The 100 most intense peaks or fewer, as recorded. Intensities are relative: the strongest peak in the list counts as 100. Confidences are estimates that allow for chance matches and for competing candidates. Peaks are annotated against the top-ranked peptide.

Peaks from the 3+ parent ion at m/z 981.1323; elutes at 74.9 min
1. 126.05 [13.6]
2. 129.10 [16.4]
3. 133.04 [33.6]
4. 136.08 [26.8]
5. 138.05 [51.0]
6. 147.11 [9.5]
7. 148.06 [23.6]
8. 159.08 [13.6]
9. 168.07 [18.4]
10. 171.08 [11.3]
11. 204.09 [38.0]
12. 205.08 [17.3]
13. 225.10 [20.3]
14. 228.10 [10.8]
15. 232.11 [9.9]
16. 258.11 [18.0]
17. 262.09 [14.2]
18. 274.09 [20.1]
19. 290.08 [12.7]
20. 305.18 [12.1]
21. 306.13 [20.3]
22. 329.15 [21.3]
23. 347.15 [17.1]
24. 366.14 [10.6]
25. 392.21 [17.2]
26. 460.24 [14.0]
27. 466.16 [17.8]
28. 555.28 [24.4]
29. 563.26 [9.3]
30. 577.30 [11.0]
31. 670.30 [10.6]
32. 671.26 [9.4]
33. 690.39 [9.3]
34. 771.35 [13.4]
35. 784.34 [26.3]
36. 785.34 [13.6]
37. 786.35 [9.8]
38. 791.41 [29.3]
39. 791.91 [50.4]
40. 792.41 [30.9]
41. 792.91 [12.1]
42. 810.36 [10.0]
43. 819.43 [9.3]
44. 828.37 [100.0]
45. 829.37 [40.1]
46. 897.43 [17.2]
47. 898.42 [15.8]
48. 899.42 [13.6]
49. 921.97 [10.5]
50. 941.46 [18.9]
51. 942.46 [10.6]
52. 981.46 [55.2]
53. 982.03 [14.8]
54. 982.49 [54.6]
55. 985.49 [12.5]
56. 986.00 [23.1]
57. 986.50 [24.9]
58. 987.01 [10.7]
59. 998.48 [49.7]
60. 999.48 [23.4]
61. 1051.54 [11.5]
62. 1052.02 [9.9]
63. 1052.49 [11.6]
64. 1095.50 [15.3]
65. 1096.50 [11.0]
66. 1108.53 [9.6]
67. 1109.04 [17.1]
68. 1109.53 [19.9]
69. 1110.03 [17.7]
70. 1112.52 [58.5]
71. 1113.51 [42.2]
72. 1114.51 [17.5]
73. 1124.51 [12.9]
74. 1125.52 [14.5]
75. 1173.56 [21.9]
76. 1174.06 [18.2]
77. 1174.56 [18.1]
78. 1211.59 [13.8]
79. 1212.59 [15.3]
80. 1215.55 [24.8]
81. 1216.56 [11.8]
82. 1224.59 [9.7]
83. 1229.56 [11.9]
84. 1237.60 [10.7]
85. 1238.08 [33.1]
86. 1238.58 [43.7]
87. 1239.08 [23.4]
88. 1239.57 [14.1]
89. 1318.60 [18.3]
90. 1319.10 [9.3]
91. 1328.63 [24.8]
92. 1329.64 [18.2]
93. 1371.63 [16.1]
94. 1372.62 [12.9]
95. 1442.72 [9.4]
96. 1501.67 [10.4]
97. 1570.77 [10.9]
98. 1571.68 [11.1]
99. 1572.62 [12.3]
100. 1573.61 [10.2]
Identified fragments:
mz,ion
147.11,y1
305.18,y3
392.21,y4
555.28,y5
670.30,y6
771.35,y7
828.37,y8
941.46,y9
998.48,y10
1112.52,y11
1211.59,y12
1371.63,y13
347.15,b4
460.24,b5
1052.49,b10
1215.55,b11
1328.63,b12
1570.77,b14
129.10,y1-H2O
810.36,y8-H2O
258.11,b3-H2O
329.15,b4-H2O
133.04,imm. C(cam)
136.08,imm. Y
829.37,y8+i
942.46,y9+i
999.48,y10+i
1212.59,y12+i
1216.56,b11+i
1329.64,b12+i
Best match: SSTALYEKN[+0.9840]GYLLEC[+57.0215]VNGIGTDYSGTK
Probability correct: 90%
Modifications: deamidation on N9 and carbamidomethylation on C15
Monoisotopic mass: 2940.3699 Da
Precursor error: +1.8 ppm
Bond coverage: 17 of 26
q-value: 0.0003
Protein: Plasminogen (plg, A0A8C4EPU0)
Protein positions: 89-115
Species: Dicentrarchus labrax
Neutral mass: 2940.375 Da
Order not shown by the fragments: S1-A4, Y6-G10, L13-E14, G25-T26

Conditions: Taxonomy: Dicentrarchus labrax. Serum proteins run briefly into SDS-PAGE, excised as a single band, trypsin digested; peptides separated by reverse-phase nanoLC (Vanquish Neo) and analysed label-free on an Orbitrap Exploris 480. Proteolytic enzyme: trypsin. Instrument = Orbitrap Exploris 480.